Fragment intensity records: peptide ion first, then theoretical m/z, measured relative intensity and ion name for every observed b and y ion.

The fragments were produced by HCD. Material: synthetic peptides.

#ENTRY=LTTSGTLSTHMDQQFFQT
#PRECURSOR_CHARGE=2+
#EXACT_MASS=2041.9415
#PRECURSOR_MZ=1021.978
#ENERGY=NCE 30
m/z intensity Annotation
120.066 9 y1+
215.139 87 b2+
248.124 100 y2+
316.187 37 b3+
395.193 45 y3+
460.240 7 b5+
542.261 12 y4+
561.288 7 b6+
670.320 9 y5+
674.372 9 b7+
687.322 21 b13++
741.838 3 y12++
751.351 65 b14++
792.362 2 y13++
798.378 9 y6+
824.885 36 b15++
898.420 10 b16++
962.449 3 b17++
999.511 17 b10+
1130.551 17 b11+
1181.504 5 y9+
1245.578 30 b12+
1282.552 5 y10+
1369.584 11 y11+
1373.637 36 b13+
1482.668 2 y12+
1501.695 49 b14+
1648.764 28 b15+
1795.832 4 b16+
$$$$

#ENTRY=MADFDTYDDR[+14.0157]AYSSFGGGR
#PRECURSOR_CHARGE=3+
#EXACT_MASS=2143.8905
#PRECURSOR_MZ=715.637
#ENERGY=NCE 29
m/z intensity Annotation
203.085 26 b2+
318.112 29 b3+
346.183 2 y4+
465.180 2 b4+
536.270 15 y10++
580.207 3 b5+
593.784 29 y11++
651.297 10 y12++
667.316 4 y7+
732.829 18 y13++
783.353 50 y14++
830.379 2 y8+
840.866 61 y15++
901.416 2 y9+
914.400 49 y16++
971.914 100 y17++
1007.432 55 y18++
$$$$

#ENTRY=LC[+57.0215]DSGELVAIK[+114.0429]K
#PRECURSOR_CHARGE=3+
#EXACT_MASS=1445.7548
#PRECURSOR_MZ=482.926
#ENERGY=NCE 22
m/z intensity Annotation
147.113 3 y1+
251.671 2 y3++
274.122 4 b2+
287.190 9 y4++
336.724 19 y5++
389.149 2 b3+
389.251 12 y2+
393.266 5 y6++
502.335 33 y3+
533.202 3 b5+
573.372 100 y4+
587.327 6 y10++
662.245 39 b6+
667.343 13 y11++
672.440 28 y5+
775.329 60 b7+
785.524 3 y6+
874.398 7 b8+
945.435 4 b9+
$$$$

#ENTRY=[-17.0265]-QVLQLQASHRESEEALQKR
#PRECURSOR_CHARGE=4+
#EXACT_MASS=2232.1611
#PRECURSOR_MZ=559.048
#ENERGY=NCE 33
m/z intensity Annotation
175.119 21 y1+
211.108 7 b2+
272.682 8 y4++
303.214 6 y2+
308.200 15 y5++
324.192 30 b3+
431.272 24 y3+
437.243 2 y7++
452.250 18 b4+
461.576 8 y11+++
490.587 17 y12+++
514.266 39 y13+++
544.357 16 y4+
545.280 10 y9++
556.952 28 y14+++
565.334 5 b5+
594.647 90 y15+++
615.394 13 y5+
623.331 15 y10++
637.336 19 b11++
675.027 12 y17+++
691.860 22 y11++
735.376 48 y12++
744.436 9 y6+
745.373 3 b13++
770.895 100 y13++
809.895 6 b14++
834.924 51 y14++
845.413 5 b15++
873.479 4 y7+
891.466 16 y15++
960.511 4 y8+
$$$$

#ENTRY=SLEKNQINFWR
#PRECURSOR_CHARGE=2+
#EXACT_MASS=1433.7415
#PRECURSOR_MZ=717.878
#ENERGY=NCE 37
m/z intensity Annotation
175.119 27 y1+
201.123 32 b2+
330.166 3 b3+
361.198 16 y2+
508.267 14 y3+
553.299 11 y8++
572.304 7 b5+
622.310 36 y4+
735.394 33 y5+
863.452 39 y6+
977.495 100 y7+
1105.590 28 y8+
1234.633 22 y9+
$$$$

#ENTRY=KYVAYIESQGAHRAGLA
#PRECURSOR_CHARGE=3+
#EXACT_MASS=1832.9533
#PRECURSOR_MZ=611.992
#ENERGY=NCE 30
m/z intensity Annotation
203.139 4 y2+
292.166 24 b2+
312.682 12 y6++
331.198 3 y4+
348.201 12 y7++
369.713 3 b6++
376.712 16 y8++
391.234 19 b3+
434.234 3 b7++
440.741 6 y9++
462.271 13 b4+
484.257 29 y10++
487.299 28 y5+
548.778 18 y11++
570.290 3 b10++
605.320 28 y12++
624.358 47 y6+
625.334 40 b5+
674.338 3 b12++
686.852 51 y13++
695.395 18 y7+
722.371 79 y14++
738.419 25 b6+
752.416 84 y8+
771.905 100 y15++
816.418 7 b15++
853.436 76 y16++
867.461 15 b7+
872.960 1 b16++
880.475 16 y9+
967.507 35 y10+
1096.549 32 y11+
1209.633 10 y12+
1372.697 3 y13+
$$$$

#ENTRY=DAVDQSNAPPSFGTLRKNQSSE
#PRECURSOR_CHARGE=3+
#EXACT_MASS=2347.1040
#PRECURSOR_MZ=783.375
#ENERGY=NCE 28
m/z intensity Annotation
148.060 4 y1+
187.071 21 b2+
286.140 13 b3+
401.167 7 b4+
616.257 2 b6+
677.341 3 y12++
725.868 8 y13++
774.394 100 y14++
801.337 3 b8+
809.913 19 y15++
866.934 16 y16++
910.450 31 y17++
974.480 7 y18++
1031.993 15 y19++
$$$$

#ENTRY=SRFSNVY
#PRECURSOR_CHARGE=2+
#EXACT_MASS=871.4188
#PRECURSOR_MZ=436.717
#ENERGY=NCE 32
m/z intensity Annotation
182.081 46 y1+
244.140 6 b2+
281.150 2 y2+
391.209 4 b3+
478.241 7 b4+
592.284 100 b5+
691.352 19 b6+
$$$$

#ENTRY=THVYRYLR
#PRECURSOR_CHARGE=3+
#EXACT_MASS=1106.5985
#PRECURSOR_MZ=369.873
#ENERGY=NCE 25
m/z intensity Annotation
175.119 4 y1+
239.114 15 b2+
288.203 1 y2+
304.187 1 y4++
338.182 2 b3+
385.719 17 y5++
435.253 100 y6++
451.266 3 y3+
503.783 23 y7++
$$$$

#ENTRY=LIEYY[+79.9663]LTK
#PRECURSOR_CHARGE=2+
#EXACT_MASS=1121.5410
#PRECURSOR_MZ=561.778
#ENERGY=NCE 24
m/z intensity Annotation
147.113 4 y1+
227.175 62 b2+
248.160 4 y2+
356.218 10 b3+
361.245 2 y3+
448.694 5 y6++
505.236 12 y7++
519.281 1 b4+
604.274 11 y4+
762.311 2 b5+
767.338 37 y5+
875.395 1 b6+
896.380 100 y6+
1009.464 18 y7+
$$$$

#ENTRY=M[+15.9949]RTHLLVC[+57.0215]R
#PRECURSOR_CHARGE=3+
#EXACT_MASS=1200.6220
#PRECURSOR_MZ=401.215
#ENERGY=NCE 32
m/z intensity Annotation
175.119 25 y1+
217.613 2 y3++
271.629 21 b4++
304.144 3 b2+
328.171 8 b5++
330.697 1 y5++
335.150 19 y2+
384.713 3 b6++
405.191 4 b3+
434.218 75 y3+
514.262 7 b8++
542.250 61 b4+
547.302 100 y4+
655.334 7 b5+
660.386 25 y5+
$$$$

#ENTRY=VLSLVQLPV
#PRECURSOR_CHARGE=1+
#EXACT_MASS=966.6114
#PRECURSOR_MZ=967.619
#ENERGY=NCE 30
m/z intensity Annotation
213.160 34 b2+
215.139 91 y2+
300.192 80 b3+
328.223 39 y3+
413.276 100 b4+
512.344 56 b5+
640.403 87 b6+
753.487 68 b7+
$$$$